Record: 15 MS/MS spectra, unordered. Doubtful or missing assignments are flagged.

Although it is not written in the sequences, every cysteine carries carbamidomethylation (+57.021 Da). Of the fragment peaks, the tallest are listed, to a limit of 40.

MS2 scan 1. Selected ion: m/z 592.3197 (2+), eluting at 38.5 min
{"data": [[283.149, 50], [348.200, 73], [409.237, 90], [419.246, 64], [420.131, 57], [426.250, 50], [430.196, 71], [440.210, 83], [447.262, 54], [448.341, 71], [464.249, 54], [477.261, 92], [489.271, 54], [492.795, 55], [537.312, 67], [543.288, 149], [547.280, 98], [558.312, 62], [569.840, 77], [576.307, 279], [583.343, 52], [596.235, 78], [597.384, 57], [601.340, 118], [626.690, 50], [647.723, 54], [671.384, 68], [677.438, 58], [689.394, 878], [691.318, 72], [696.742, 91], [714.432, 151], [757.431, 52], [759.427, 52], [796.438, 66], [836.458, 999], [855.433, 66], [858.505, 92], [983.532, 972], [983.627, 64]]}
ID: SIFFIEDGKK (secure, 99%)
Calculated monoisotopic mass: 1182.6285 Da
Cleavages seen: 5 of 9
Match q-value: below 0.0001
Fragment matches: 348.20 b3, 430.20 EDGK internal, 447.26 y4, 477.26 b4-H2O, 576.31 y5, 671.38 y6-H2O, 689.39 y6, 836.46 y7, 983.53 y8

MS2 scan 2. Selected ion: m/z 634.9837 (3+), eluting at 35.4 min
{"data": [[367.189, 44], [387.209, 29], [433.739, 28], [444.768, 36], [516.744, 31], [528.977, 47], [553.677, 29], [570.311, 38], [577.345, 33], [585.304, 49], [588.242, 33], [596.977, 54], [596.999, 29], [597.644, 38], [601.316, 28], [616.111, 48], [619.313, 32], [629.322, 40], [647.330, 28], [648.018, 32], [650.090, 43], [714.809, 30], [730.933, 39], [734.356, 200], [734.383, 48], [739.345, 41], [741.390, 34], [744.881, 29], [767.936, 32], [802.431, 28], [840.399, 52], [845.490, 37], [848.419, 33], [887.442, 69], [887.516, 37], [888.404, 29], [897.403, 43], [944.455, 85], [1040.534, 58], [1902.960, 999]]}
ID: DYRAEVPKGSTETFFR (probable, 90%)
Calculated monoisotopic mass: 1901.9272 Da
Cleavages seen: 4 of 15
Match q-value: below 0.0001
Fragment matches: 570.31 y4, 585.30 y10 2+, 629.32 prec-NH3 3+, 734.36 b6, 887.44 y7, 944.46 y8, 1902.96 prec

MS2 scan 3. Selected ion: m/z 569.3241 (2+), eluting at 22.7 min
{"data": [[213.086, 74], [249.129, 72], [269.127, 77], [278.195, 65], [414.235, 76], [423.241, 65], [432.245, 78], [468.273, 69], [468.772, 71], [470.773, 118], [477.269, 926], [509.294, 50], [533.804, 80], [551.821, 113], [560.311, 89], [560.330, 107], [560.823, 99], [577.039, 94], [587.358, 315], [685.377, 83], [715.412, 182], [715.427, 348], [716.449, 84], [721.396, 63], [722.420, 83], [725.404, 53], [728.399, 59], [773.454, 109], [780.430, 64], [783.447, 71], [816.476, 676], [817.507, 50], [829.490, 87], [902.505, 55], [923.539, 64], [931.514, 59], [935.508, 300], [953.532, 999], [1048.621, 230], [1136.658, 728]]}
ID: ALHTQGILER (secure, 99%)
Calculated monoisotopic mass: 1136.6302 Da
Cleavages seen: 5 of 9
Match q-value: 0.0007
Fragment matches: 423.24 b4, 477.27 y8 2+, 533.80 y9 2+, 560.31 prec-H2O 2+, 560.82 prec-NH3 2+, 587.36 y5, 715.41 y6, 721.40 b7, 816.48 b8-H2O, 935.51 y8-H2O, 953.53 y8, 1048.62 y9-H2O

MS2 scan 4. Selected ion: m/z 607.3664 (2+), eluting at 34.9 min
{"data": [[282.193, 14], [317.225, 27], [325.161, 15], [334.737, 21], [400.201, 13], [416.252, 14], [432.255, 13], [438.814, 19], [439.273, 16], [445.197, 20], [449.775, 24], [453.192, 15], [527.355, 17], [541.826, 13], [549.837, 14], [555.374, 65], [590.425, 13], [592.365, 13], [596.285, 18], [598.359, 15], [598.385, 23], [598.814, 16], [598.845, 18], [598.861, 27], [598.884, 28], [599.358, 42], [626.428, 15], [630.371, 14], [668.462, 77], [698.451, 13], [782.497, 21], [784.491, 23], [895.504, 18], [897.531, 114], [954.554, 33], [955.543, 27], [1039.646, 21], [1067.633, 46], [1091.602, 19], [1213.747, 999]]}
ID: VRISVLNDGLK (probable, 90%)
Calculated monoisotopic mass: 1212.7190 Da
Cleavages seen: 4 of 10
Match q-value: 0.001
Fragment matches: 439.27 b4-NH3, 598.36 prec-H2O 2+, 598.86 prec-NH3 2+, 782.50 b7, 897.53 b8, 954.55 b9, 1067.63 b10

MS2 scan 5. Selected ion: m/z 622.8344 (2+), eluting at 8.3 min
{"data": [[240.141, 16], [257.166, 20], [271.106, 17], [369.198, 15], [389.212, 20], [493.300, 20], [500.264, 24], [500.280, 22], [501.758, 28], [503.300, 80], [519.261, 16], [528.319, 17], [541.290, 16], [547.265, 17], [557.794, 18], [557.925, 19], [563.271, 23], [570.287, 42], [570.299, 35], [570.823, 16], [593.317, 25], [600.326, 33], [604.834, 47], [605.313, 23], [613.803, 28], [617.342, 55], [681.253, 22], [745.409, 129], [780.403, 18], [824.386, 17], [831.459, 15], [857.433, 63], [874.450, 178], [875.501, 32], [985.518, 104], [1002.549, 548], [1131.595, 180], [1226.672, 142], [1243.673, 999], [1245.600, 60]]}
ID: LEKEQNSQLR (secure, 99%)
Calculated monoisotopic mass: 1243.6521 Da
Cleavages seen: 6 of 9
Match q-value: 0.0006
Fragment matches: 500.28 b4, 503.30 y4, 557.79 y9-NH3 2+, 600.33 y5-NH3, 617.34 y5, 745.41 y6, 857.43 y7-NH3, 874.45 y7, 985.52 y8-NH3, 1002.55 y8, 1131.60 y9

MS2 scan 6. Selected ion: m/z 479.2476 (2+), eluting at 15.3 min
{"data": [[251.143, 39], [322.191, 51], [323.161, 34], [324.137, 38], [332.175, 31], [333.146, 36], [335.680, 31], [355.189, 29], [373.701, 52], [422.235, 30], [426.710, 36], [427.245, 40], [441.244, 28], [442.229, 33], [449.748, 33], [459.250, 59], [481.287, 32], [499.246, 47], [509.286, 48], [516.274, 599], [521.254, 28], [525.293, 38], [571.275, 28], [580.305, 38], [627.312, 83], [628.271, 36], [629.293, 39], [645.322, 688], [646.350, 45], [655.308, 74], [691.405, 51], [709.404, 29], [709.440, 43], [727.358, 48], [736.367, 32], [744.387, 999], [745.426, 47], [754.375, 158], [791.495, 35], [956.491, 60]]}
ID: NVVEGHFR (secure, 99%)
Calculated monoisotopic mass: 956.4828 Da
Cleavages seen: 6 of 7
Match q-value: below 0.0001
Fragment matches: 322.19 y2, 323.16 y5 2+, 422.24 y7 2+, 441.24 y3-H2O, 442.23 b4, 459.25 y3, 499.25 b5, 516.27 y4, 627.31 y5-H2O, 645.32 y5, 727.36 y6-NH3, 744.39 y6

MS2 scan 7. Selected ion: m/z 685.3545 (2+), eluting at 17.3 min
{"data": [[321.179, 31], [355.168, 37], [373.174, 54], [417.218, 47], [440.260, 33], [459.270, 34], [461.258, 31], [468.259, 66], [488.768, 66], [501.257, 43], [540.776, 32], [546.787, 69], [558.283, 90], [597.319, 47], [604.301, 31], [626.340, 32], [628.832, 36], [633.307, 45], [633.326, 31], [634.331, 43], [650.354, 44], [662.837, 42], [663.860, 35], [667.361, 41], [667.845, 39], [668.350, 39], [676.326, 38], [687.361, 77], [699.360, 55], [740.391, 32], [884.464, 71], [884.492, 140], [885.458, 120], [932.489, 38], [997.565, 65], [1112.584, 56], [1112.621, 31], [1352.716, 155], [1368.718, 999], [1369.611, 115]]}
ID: EKDISLSGEHVR (probable, 90%)
Calculated monoisotopic mass: 1368.6997 Da
Cleavages seen: 4 of 11
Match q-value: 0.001
Fragment matches: 355.17 b3-H2O, 373.17 b3, 597.32 y5, 668.35 b6-H2O, 884.46 y8, 1112.58 y10

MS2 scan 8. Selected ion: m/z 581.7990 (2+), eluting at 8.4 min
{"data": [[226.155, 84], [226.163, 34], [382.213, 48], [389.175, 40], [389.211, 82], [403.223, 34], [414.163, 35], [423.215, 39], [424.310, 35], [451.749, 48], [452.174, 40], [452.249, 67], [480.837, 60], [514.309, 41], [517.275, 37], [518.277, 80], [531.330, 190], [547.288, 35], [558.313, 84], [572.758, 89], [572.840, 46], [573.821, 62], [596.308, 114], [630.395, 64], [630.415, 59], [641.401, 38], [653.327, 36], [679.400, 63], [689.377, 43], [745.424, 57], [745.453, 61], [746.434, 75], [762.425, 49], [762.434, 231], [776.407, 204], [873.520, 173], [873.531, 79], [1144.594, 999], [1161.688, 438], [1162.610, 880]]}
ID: ECKDVKIDR (probable, 90%)
Calculated monoisotopic mass: 1161.5812 Da
Cleavages seen: 6 of 8
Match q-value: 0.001
Fragment matches: 403.22 y3, 514.31 y4-NH3, 517.28 y8 2+, 531.33 y4, 630.40 y5, 745.42 y6, 873.52 y7

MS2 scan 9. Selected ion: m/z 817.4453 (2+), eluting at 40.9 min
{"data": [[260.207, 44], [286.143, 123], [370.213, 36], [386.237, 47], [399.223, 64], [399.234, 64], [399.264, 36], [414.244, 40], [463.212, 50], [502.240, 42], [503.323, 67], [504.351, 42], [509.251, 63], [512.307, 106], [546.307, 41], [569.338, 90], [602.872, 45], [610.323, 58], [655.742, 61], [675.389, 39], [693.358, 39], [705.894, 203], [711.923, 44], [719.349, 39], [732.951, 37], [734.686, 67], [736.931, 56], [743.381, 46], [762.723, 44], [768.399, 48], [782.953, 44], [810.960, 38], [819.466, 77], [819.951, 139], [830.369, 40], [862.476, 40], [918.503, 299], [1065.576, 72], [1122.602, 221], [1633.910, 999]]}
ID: AVDIIGFGTGAEVEKK (probable, 90%)
Calculated monoisotopic mass: 1632.8723 Da
Cleavages seen: 6 of 15
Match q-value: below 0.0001
Fragment matches: 286.14 b3, 386.24 y3-H2O, 399.22 b4, 503.32 y4, 512.31 b5, 569.34 b6, 743.38 y7-NH3, 918.50 y9, 1065.58 y10, 1122.60 y11

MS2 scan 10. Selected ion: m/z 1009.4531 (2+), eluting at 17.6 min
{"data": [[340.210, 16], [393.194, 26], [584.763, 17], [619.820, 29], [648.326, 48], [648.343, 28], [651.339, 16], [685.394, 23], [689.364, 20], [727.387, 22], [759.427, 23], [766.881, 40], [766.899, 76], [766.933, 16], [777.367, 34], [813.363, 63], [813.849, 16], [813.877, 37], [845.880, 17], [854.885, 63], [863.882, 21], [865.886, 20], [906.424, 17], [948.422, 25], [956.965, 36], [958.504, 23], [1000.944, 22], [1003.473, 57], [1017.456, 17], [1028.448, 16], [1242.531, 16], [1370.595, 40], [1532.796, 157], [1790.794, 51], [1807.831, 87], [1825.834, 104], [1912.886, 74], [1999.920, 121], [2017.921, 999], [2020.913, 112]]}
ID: QSNESPRSEPEEPASTVSS (probable, 90%)
Calculated monoisotopic mass: 2016.8872 Da
Cleavages seen: 8 of 18
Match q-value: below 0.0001
Fragment matches: 393.19 y4, 648.33 y7, 777.37 y8, 813.36 b15 2+, 854.89 b16-H2O 2+, 863.88 b16 2+, 906.42 y9, 948.42 b18-NH3 2+, 1000.94 prec-NH3 2+, 1003.47 y10, 1370.60 b12, 1807.83 b17-H2O, 1825.83 b17, 1912.89 b18, 2017.92 prec

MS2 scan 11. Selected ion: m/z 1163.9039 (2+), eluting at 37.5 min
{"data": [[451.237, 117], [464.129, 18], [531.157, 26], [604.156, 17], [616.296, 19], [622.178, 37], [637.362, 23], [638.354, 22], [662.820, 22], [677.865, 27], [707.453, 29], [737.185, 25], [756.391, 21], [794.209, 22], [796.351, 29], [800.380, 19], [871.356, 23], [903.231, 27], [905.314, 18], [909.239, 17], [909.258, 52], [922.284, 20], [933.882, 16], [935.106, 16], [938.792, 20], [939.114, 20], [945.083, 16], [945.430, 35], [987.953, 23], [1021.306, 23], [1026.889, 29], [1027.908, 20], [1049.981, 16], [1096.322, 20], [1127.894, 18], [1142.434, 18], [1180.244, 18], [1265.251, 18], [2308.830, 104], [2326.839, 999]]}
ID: DCDACDGDGQCEFCSVEFR (uncertain, 60%); something else (uncertain, 40%)
Fragment matches: 451.24 y3, 604.16 b5-H2O, 737.19 b6, 794.21 b7, 909.24 b8

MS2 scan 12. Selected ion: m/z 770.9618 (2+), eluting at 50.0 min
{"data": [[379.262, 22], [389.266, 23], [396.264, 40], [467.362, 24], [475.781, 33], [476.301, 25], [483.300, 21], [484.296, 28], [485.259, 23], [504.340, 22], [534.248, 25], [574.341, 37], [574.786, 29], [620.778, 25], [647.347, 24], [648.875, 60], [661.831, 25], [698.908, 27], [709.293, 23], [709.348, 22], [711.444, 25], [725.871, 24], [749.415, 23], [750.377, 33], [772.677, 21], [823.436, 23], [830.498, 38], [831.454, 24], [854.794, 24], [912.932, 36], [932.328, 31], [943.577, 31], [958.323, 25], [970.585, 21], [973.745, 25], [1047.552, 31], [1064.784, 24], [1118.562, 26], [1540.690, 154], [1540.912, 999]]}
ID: KQDILIGSIPVMVK (uncertain, 60%); LLEELLKM(ox)AVIPR (outside chance, 5%); something else (outside chance, 35%)
Fragment matches, assuming the first: 475.78 b9-H2O 2+, 574.34 b11-NH3 2+, 711.44 b6, 943.58 y9, 1540.91 prec

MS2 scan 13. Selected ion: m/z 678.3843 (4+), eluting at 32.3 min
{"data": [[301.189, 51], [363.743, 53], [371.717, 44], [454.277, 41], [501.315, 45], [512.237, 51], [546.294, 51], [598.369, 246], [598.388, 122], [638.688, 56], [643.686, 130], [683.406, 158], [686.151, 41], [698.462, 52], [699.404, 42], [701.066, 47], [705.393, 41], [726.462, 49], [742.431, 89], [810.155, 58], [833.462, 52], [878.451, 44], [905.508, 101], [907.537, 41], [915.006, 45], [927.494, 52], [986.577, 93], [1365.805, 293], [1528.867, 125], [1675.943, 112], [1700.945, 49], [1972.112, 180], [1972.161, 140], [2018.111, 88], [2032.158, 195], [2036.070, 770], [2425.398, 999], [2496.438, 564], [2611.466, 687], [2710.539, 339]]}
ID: VDAPVEKPAKFYPAEDVKKPLVNR (probable, 90%)
Calculated monoisotopic mass: 2709.4854 Da
Cleavages seen: 10 of 23
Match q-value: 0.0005
Fragment matches: 363.74 y6 2+, 501.32 y4, 598.37 y5, 683.41 y12 2+, 986.58 y17 2+, 1365.81 y12, 1528.87 y13, 1675.94 y14, 1972.11 y17, 2425.40 y21, 2496.44 y22, 2611.47 y23, 2710.54 prec

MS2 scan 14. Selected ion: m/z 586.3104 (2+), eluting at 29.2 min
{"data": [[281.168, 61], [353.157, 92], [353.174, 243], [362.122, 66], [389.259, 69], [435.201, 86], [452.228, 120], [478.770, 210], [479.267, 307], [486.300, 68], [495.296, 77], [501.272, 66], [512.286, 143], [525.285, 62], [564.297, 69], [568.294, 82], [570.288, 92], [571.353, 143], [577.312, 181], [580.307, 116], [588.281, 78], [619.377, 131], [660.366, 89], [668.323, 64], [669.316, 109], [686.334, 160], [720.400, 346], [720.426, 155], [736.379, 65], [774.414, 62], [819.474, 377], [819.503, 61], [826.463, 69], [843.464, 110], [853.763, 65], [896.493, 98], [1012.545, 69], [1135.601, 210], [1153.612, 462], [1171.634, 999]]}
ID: NTHVSFPLEK (probable, 90%)
Calculated monoisotopic mass: 1170.6033 Da
Cleavages seen: 4 of 9
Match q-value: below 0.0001
Fragment matches: 353.16 b3, 435.20 b4-NH3, 452.23 b4, 478.77 y8 2+, 486.30 y4, 577.31 prec-H2O 2+, 668.32 b6-H2O, 669.32 b6-NH3, 686.33 b6, 720.40 y6, 819.47 y7

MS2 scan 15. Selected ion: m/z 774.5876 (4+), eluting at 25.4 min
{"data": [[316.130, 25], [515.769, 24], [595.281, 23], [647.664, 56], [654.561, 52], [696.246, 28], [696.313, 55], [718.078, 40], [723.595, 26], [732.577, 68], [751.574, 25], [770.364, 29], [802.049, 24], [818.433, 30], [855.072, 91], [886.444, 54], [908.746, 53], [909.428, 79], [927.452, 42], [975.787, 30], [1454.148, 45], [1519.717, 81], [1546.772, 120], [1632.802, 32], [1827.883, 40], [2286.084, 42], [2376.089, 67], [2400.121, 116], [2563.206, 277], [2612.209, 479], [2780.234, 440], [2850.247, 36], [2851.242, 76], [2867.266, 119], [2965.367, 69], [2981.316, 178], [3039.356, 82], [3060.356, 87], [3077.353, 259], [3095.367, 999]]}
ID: GGGGSGCYNCGELGHISKDCGIGGGGGGGERR (probable, 90%)
Calculated monoisotopic mass: 3094.3152 Da
Cleavages seen: 9 of 31
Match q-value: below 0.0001
Fragment matches: 316.13 b5, 595.28 y13 2+, 696.25 b8, 855.07 y25 3+, 1454.15 y29-NH3 2+, 1519.72 y16, 1632.80 y17, 2286.08 y23, 2400.12 y24, 2563.21 y25, 2780.23 y27, 2850.25 y28-NH3, 2851.24 y28-NH3 M+1, 2867.27 y28, 2981.32 y30, 3095.37 prec

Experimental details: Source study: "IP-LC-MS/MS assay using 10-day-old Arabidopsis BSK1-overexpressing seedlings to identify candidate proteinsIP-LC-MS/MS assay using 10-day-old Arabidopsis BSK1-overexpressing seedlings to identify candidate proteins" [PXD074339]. In terms of species, the sample is from Arabidopsis thaliana. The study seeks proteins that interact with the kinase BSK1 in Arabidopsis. Conditions of this sample: material: seedlings; time: 10 days; extract: anti-GFP immunoprecipitation. Digestion was done with trypsin. Fragmentation by CID; spectra measured on timsTOF Pro.